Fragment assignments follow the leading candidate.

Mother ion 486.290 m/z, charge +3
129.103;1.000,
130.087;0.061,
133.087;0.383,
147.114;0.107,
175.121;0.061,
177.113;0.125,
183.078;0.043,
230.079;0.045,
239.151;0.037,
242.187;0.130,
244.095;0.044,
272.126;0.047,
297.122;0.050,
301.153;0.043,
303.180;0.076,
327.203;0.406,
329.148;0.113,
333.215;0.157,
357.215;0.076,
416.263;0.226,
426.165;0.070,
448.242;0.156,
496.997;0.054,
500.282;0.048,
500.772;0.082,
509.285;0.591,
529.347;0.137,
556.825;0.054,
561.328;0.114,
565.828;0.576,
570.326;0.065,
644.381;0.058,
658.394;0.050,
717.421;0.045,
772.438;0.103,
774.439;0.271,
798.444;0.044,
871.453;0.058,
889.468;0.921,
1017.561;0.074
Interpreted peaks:
y1 147.114
y3 333.215
y4 448.242
y5 561.328
y7 717.421
y8 774.439
y9 889.468
y10 1017.561
y10++ 509.285
y11++ 565.828
y1-H2O 129.103
y1-NH3 130.087
y9-H2O 871.453
y10-H2O++ 500.282
y10-NH3++ 500.772
y11-H2O++ 556.825
DGG internal 230.079
IK internal 242.187
KDG internal 301.153
GGVI internal 327.203
DGGV internal 329.148
IKD internal 357.215
Putative peptide: [+42.0106]-KRIKDGGVIDSVK
Probability: 0.98
Close rivals: nothing close
Formula: C63H113N19O20
Explained intensity: 75%
Backbone bonds with an ion: 9 of 12
Protein match: PDZ domain-containing protein GIPC2 (GIPC2, Q8TF65)
Species: Homo sapiens
Observed mass: 1455.848 Da
Order not fixed by the main ion series: K1-R2, G7-V8, S11-V12

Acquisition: The analysed material came from Homo sapiens. Fragmentation method: HCD.